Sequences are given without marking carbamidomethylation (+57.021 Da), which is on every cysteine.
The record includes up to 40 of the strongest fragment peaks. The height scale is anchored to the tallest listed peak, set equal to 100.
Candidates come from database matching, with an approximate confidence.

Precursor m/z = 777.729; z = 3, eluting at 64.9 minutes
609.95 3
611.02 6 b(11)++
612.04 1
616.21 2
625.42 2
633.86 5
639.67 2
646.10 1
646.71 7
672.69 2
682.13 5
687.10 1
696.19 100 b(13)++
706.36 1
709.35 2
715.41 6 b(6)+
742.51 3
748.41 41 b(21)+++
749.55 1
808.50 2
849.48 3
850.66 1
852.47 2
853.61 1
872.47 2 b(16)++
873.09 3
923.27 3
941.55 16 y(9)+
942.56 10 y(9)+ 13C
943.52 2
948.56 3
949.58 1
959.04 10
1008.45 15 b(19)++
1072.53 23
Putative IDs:
1. RMSRIASESSDAVPQQTAVQVA | 0.90
Mods: none; Chemical formula: C95H163N31O35S; Intensity explained: 68%; Protein match: Probable sphingolipid long chain base-responsive protein pil1 (pil1, O74960); Protein positions: 330-351; Organism: Schizosaccharomyces pombe; Measured neutral mass: 2330.165 Da

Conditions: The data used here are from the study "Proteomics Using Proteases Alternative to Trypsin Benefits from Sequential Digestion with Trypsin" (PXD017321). The sample was obtained from Schizosaccharomyces pombe OY26. The sample: strain: oy26; material: whole cell lysate; extract: in-gel digest with GluC. The protein sample was treated with Glu-C for digestion. MS/MS on LTQ Orbitrap Elite, fragmentation by CID. Fragment tolerance: 0.5 m/z.